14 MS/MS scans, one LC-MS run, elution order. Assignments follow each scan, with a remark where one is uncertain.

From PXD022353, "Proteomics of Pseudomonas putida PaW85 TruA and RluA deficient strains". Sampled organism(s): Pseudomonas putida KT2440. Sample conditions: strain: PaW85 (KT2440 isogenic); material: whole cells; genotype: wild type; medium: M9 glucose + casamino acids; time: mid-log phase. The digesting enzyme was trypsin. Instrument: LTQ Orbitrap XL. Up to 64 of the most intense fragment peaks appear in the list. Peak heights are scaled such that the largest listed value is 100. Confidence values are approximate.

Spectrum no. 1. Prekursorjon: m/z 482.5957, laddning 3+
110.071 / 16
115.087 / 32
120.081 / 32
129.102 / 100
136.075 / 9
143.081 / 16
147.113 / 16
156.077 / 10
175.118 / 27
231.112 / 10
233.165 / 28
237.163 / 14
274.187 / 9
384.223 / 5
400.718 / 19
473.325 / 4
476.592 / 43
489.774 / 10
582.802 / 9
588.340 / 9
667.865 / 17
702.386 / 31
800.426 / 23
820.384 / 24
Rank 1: QFELKPDDAKVR, probability 85%
Identified fragments:
175.118: y1 +R
274.187: y2 +V
473.325: y4 +AK
237.163: y4^2
588.340: y5 +D
800.426: y7 +PD
400.718: y7^2
476.592: parent-18^3
120.081: Imm-F

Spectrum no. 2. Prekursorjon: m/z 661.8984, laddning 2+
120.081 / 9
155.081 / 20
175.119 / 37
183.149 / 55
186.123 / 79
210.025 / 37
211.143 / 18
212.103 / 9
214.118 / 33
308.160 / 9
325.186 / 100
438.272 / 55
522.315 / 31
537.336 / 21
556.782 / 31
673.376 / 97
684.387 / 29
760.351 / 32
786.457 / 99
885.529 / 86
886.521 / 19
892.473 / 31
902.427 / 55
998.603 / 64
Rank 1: NPILVIGAGANRK, probability 90%
Identified fragments:
673.376: y7
786.457: y8 +I
885.529: y9 +V
998.603: y10 +L
212.103: b2 +NP
325.186: b3 +I
438.272: b4 +L
537.336: b5 +V
308.160: b3-17
183.149: internal PI-28
211.143: internal PI

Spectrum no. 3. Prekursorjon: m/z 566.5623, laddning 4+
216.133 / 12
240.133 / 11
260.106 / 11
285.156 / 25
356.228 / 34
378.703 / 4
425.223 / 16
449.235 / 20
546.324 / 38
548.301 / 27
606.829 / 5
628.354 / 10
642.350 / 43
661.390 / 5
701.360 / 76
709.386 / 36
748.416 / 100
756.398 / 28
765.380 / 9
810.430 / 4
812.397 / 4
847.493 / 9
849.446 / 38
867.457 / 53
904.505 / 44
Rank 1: SKTVINSDKAPAAIGTYSQAIK, probability 90%
Identified fragments:
546.324: y5
709.386: y6 +Y
810.430: y7 +T
867.457: y8 +G
216.133: b2 +SK
606.829: b12^2
642.350: b13^2 +A
849.446: y8-18
425.223: y8-18^2
240.133: internal APA

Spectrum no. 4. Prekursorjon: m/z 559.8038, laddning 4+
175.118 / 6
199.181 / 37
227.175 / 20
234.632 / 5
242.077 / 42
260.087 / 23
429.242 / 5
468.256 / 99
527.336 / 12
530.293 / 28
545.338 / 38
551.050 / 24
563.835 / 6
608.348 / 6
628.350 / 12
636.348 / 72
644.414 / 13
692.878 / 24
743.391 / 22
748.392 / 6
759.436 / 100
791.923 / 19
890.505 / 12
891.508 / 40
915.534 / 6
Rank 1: ETVRPAPTEELRLVDTPNAK, probability 90%
Identified fragments:
429.242: y4
530.293: y5 +T
563.835: y10^2
628.350: y11^2 +E
692.878: y12^2 +E
743.391: y13^2 +T
791.923: y14^2 +P
636.348: y17^3 +RPA
468.256: b4-18
234.632: b4-18^2

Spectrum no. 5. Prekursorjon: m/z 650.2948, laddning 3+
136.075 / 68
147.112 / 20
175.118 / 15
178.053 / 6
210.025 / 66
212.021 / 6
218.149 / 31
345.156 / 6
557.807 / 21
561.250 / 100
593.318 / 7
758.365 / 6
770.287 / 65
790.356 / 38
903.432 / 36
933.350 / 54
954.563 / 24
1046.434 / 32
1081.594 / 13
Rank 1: HGNSMQDYILTQPDDSK, probability 90%
Identified fragments:
147.112: y1 +K
561.250: y5
345.156: y6^2 +Q
790.356: y7 +T
903.432: y8 +L
770.287: b7
933.350: b8 +Y
1046.434: b9 +I
136.075: Imm-Y

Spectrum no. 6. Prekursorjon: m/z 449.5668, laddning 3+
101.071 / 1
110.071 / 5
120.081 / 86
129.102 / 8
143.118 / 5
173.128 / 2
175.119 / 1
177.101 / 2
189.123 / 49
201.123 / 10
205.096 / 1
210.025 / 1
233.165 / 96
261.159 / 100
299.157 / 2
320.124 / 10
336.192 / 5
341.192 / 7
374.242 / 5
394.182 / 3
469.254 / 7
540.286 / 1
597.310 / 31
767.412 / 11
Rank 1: FGDFIGIGAGAHGK, probability 99%
Identified fragments:
341.192: y3 +HGK
469.254: y5 +GA
540.286: y6 +A
597.310: y7 +G
299.157: y7^2
767.412: y9 +GI
205.096: b2 +FG
320.124: b3 +D
129.102: y1-18
177.101: a2
110.071: Imm-H
120.081: Imm-F

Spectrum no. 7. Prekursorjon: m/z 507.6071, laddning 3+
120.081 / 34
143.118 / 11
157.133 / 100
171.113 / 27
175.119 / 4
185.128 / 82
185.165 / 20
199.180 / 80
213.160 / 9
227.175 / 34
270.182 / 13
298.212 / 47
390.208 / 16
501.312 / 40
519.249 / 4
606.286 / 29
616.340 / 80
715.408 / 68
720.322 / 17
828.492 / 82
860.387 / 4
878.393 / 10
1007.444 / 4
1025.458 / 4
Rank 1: LIAVVFGTNSEQSR, probability 99%
Identified fragments:
175.119: y1 +R
390.208: y3 +QS
519.249: y4 +E
606.286: y5 +S
720.322: y6 +N
878.393: y8 +GT
1025.458: y9 +F
227.175: b2 +LI
298.212: b3 +A
860.387: y8-18
1007.444: y9-18
199.180: a2
270.182: internal AVV
120.081: Imm-F
Apparently also in the isolation window: AILVDGLGVR, charge 2, m/z 506.81; its peaks: b2 185.128, y5 501.312, y6 616.340, y7 715.408, y8 828.492

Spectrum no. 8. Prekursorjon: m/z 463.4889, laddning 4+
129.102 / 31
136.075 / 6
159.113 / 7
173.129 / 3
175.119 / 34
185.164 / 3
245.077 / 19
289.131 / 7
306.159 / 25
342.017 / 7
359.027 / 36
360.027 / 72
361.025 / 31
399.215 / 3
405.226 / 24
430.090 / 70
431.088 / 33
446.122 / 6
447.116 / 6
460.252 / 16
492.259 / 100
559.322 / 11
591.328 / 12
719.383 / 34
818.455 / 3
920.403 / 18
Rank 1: MKSESIDEIVGAVSVMR, probability 99%
Identified fragments:
175.119: y1 +R
306.159: y2 +M
405.226: y3 +V
492.259: y4 +S
591.328: y5 +V
719.383: y7 +GA
818.455: y8 +V
920.403: b8
289.131: y2-17
245.077: internal DE

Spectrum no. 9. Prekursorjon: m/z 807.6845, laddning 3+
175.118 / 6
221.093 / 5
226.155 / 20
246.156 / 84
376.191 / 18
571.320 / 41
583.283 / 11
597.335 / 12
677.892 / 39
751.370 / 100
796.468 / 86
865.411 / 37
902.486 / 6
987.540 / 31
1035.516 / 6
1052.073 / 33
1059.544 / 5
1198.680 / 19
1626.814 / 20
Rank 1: SGDSDEEAGDYLFGINPAGYTSR, probability 60%
Identified fragments:
175.118: y1 +R
583.283: y5
751.370: y7 +PA
376.191: y7^2
865.411: y8 +N
1035.516: y10 +GI

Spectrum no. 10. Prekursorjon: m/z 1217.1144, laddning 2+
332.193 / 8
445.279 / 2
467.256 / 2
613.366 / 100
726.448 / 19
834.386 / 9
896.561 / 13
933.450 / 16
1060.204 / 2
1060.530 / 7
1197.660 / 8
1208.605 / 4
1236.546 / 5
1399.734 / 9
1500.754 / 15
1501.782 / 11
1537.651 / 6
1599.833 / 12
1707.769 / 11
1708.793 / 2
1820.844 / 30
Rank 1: MKVEC(cam)SVVTSDWDGIIPALNAK, probability 90%
Identified fragments:
332.193: y3 +NAK
445.279: y4 +L
613.366: y6 +PA
726.448: y7 +I
896.561: y9 +GI
1197.660: y11 +WD
1399.734: y13 +SD
1500.754: y14 +T
1599.833: y15 +V
834.386: b7
933.450: b8 +V
1236.546: b11 +TSD
1537.651: b13 +WD
1707.769: b15 +GI
1820.844: b16 +I
1208.605: parent-17^2

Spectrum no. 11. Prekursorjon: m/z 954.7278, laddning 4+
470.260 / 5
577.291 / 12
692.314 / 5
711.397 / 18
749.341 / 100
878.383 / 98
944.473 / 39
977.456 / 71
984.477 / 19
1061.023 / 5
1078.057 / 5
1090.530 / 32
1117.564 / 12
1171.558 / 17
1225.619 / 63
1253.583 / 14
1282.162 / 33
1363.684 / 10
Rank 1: GALDIAGLPGKLADC(cam)QEKDPALSELYLVEGDSAGGSAK, probability 90%
Identified fragments:
577.291: y7
692.314: y8 +D
749.341: y9 +G
878.383: y10 +E
977.456: y11 +V
1090.530: y12 +L
1253.583: y13 +Y
984.477: y28^3
470.260: b5
711.397: b8 +AGL
1061.023: b21^2
1117.564: b22^2 +L
1225.619: b24^2 +SE
1282.162: b25^2 +L
1363.684: b26^2 +Y

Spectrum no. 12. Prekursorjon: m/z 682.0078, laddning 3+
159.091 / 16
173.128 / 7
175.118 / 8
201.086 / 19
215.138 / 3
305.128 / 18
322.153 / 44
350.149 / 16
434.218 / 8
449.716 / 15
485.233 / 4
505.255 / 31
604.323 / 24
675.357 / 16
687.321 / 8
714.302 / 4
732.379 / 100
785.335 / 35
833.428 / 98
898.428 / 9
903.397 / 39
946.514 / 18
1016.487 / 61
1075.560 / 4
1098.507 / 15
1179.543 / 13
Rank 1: QAQEAGEALAEITGAVAQMR, probability 99%
Identified fragments:
175.118: y1 +R
434.218: y3 +QM
505.255: y4 +A
604.323: y5 +V
675.357: y6 +A
732.379: y7 +G
833.428: y8 +T
946.514: y9 +I
1075.560: y10 +E
714.302: b7
785.335: b8 +A
898.428: b9 +L
1098.507: b11 +AE
201.086: internal EA
215.138: internal IT

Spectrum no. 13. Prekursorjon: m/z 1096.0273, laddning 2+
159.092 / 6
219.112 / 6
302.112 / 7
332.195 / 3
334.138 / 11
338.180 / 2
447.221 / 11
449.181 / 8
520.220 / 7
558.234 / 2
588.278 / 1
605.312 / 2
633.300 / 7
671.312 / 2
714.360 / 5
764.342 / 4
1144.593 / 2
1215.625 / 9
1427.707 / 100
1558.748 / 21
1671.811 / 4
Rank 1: WDFALMPDASQEQALEALR, probability 90%
Identified fragments:
1144.593: y10
1215.625: y11 +A
1427.707: y13 +PD
714.360: y13^2
1558.748: y14 +M
1671.811: y15 +L
302.112: b2 +WD
449.181: b3 +F
520.220: b4 +A
633.300: b5 +L
764.342: b6 +M
219.112: internal FA
332.195: internal FAL
334.138: internal DFA
447.221: internal DFAL
159.092: Imm-W

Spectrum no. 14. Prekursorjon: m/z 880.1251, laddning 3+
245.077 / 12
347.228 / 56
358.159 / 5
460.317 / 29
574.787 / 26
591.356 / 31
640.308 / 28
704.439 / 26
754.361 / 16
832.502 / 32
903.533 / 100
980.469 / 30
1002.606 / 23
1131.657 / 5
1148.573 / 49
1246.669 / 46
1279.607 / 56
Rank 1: LTQANLHSDPAMIDEVAQLMITVK, probability 99%
Identified fragments:
347.228: y3 +TVK
460.317: y4 +I
591.356: y5 +M
704.439: y6 +L
832.502: y7 +Q
903.533: y8 +A
1002.606: y9 +V
1131.657: y10 +E
1246.669: y11 +D
980.469: b9
1148.573: b11 +PA
574.787: b11^2
1279.607: b12 +M
640.308: b12^2
754.361: b14^2 +ID
245.077: internal DE
358.159: internal IDE